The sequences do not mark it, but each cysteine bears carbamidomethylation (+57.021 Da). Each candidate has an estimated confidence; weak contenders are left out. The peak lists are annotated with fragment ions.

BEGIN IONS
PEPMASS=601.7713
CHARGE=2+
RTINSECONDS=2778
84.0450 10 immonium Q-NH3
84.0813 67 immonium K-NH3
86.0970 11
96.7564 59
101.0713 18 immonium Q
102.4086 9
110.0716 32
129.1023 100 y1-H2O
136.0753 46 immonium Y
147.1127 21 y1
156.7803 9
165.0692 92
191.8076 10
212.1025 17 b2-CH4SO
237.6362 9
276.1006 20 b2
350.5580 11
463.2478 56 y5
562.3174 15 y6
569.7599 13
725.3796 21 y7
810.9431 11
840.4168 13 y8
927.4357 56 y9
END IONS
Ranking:
1. M(ox)QSDYVSGTAK	0.99
Theoretical neutral mass: 1201.5285 Da
Precursor error: -0.4 ppm
Backbone bonds with an ion: 6 of 10
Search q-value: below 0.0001
Measured neutral mass: 1201.528 Da

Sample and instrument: Sample source (organism): Trichoplax sp. H2. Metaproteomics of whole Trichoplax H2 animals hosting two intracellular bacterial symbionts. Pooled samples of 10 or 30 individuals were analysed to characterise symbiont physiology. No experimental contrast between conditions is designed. Proteins were digested with trypsin. Run on Q Exactive, fragmented with HCD.